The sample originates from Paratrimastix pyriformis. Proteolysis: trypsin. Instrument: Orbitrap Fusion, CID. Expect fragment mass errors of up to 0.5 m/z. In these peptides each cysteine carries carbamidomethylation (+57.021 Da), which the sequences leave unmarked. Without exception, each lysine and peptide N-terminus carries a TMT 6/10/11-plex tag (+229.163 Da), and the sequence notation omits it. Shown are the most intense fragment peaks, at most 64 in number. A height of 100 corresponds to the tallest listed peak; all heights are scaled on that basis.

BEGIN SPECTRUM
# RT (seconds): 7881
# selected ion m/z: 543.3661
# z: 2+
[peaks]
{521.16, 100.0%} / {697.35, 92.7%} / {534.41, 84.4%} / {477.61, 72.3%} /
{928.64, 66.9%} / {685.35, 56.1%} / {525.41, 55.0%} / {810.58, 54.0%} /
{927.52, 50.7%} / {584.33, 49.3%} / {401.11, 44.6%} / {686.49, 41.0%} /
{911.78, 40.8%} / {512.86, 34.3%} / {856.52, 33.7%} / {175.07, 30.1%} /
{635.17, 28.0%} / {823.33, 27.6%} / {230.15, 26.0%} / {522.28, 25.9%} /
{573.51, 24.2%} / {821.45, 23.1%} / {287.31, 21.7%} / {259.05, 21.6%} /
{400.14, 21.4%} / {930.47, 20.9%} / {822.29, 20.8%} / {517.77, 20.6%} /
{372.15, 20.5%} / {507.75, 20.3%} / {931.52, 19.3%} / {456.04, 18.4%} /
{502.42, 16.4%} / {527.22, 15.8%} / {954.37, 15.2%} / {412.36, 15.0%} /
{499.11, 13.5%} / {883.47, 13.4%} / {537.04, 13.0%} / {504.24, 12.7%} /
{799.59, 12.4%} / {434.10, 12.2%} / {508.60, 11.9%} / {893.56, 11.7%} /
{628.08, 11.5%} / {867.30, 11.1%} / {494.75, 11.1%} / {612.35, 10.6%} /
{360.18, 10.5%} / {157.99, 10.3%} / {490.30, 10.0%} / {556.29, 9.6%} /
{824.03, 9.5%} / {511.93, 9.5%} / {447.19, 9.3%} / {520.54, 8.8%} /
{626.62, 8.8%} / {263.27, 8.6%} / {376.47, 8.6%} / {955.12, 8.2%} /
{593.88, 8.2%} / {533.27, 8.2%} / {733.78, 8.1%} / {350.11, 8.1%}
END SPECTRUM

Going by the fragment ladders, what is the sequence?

Precursor record: m/z 543.3661 | charge 2+ | neutral mass 1084.718 Da.

Here is the y series, read from the C-terminus and starting from water plus a proton (19.018):
y1 175.07: +156.05 = R
y 502.42: +327.35 = a stretch that the mass alone does not identify
y 573.51: +71.09 = A
y 686.49: +112.98 = L/I
y 799.59: +113.10 = L/I
Between the last y ion and the whole peptide (MH+): 286.13 = G with the terminal +229.16

Beginning at a proton (1.007), read the b ions from the N-terminus:
b2 400.14: +399.13 = maybe A + V, or G + L/I, after taking off the terminal +229.16; order not shown
b4 584.33: +184.19 = maybe A + L/I, or P + S; order not shown
b5 697.35: +113.02 = L/I
b6 810.58: +113.23 = L/I
b7 911.78: +101.20 = T
MH+ less water exceeds the last b ion by 155.93, corresponding to R

The assignment is GLLALLTR, and calculation gives its mass as 1084.717 Da. These steps cannot tell L from I.

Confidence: 99%
Peak annotations:
157.99	y1-NH3
175.07	y1
259.05	a1 or y2-NH3
287.31	b1 or y5++
372.15	a2 or y3-NH3
400.14	b2
502.42	y4
534.41	parent-H2O++
556.29	y5-NH3 or a4
573.51	y5
584.33	b4
686.49	y6
697.35	b5
799.59	y7
810.58	b6
893.56	b7-H2O
911.78	b7